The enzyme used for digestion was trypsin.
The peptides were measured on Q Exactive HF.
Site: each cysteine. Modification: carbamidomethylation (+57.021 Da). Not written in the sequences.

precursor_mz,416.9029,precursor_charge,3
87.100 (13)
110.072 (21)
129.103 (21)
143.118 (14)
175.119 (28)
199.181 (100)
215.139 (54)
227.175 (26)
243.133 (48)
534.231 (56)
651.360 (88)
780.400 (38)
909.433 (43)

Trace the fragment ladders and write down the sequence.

For precursor m/z 416.9029 and charge 3+: neutral mass 1247.687 Da.

y series, C-terminal end first, starting from the mass of water plus a proton (19.018):
y1 175.119: +156.101 = R
y 651.360: +476.241 = a gap of unknown composition
y 780.400: +129.040 = E
y 909.433: +129.033 = E
From: last y ion; to: whole peptide (MH+); difference: 339.26 = a gap of unknown composition

Reading, N- to C-terminus: [339.26 Da]EE[476.241 Da]R (unresolved stretches are given as masses).

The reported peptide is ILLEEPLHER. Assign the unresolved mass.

The gap of 339.26 is ILL, calculated 339.252.
The gap of 476.241 is PLHE, calculated 476.238.
Whole peptide: calculated 1247.687 Da, measured 1247.687.

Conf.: firm, 99%
Peak assignments: 110.072 is immonium H; 175.119 is y1; 199.181 is a2; 215.139 is internal LE-CO; 227.175 is b2; 243.133 is internal LE; 651.360 is y5; 780.400 is y6; 909.433 is y7